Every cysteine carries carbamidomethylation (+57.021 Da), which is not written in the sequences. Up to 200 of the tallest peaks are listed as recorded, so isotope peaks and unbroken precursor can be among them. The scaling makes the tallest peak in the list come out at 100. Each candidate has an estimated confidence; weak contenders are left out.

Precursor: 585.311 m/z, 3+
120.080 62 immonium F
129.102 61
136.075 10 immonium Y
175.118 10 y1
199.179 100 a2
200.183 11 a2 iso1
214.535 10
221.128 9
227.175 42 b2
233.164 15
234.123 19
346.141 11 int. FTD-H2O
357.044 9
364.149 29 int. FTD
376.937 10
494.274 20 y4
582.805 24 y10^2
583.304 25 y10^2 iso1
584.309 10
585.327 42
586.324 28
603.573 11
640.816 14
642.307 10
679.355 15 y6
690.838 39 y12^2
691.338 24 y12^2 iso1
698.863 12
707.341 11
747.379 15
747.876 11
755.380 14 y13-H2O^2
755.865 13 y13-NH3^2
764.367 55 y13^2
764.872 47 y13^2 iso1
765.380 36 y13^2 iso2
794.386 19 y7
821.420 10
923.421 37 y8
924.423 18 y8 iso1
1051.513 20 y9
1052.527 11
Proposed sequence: LLFTDLKEDNAGVYR [high]
Mods: none
Elemental formula: C79H124N20O25
Explained intensity: 68%
Protein match: Basement membrane proteoglycan (unc-52, Q06561)
Residues: 2405-2419
Organism: Caenorhabditis elegans
Order taken from the database: T4-D5, N10-A11, G12-Y14

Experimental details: Sample from Caenorhabditis elegans. Embryo extracts incubated with GFP-Trap beads, washed, boiled in SDS buffer, SDS-PAGE and in-gel digestion; nanoLC (C18, 73-min gradient) on Orbitrap Exploris 480 with FAIMS Pro (CV -45/-65), DDA, label-free quantification. Conditions of this sample: material: embryos; treatment: heat stress (26 °C); extract: GFP-Trap immunoprecipitation. For digestion, trypsin was used. Spectra were acquired by HCD fragmentation; the instrument was Orbitrap Exploris 480.